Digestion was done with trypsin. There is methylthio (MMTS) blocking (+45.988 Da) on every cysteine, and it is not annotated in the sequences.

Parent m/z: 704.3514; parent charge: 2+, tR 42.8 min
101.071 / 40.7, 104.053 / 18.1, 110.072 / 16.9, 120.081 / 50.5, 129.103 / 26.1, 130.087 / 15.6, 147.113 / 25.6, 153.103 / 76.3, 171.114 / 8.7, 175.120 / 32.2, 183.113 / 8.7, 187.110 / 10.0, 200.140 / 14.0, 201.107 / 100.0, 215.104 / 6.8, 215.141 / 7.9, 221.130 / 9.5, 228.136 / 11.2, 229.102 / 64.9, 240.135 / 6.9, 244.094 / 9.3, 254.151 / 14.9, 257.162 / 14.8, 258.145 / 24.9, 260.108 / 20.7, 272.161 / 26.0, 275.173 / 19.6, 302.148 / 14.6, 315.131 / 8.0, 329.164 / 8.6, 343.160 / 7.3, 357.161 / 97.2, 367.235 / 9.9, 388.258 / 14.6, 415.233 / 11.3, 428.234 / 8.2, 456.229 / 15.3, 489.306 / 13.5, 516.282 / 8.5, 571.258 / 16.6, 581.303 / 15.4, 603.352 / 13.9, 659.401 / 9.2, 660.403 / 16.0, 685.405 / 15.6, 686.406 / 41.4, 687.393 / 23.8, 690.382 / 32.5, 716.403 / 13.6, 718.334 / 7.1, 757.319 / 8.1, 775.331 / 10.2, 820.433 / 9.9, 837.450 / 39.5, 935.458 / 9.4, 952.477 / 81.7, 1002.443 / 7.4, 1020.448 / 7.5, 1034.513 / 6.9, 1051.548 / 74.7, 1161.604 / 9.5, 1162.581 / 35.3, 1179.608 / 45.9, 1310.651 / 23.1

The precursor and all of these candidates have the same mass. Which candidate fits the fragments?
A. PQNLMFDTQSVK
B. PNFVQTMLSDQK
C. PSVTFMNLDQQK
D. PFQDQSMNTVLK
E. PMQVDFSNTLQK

E, peptide PMQVDFSNTLQK. Matched b and y ions: 2 for A, 3 for B, 3 for C, 2 for D and 17 for E.

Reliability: 0.99
Peak identities:
  201.107 a2
  357.161 b3
  952.477 y8
  1051.548 y9
  229.102 b2
  120.081 Imm-F
  1179.608 y10
  101.071 Imm-Q
  837.450 y7
  1162.581 y10-NH3
  690.382 y6
  129.103 y1-H2O
  147.113 y1
  258.145 y2-NH3
  1310.651 y11
  260.108 int. MQ
  275.173 y2
  104.053 Imm-M
  571.258 b5
  130.087 y1-NH3
  581.303 y10-H2O 2+
  456.229 b4
  257.162 y2-H2O
  388.258 y3
  200.140 int. QV-CO
  603.352 y5
  489.306 y4
  228.136 int. QV
  187.110 int. VD-CO
  1161.604 y10-H2O
  935.458 y8-NH3
  329.164 a3
  428.234 a4
  215.141 int. TL
  1020.448 b9
  1002.443 b9-H2O
  718.334 b6
  1034.513 y9-NH3
  215.104 int. VD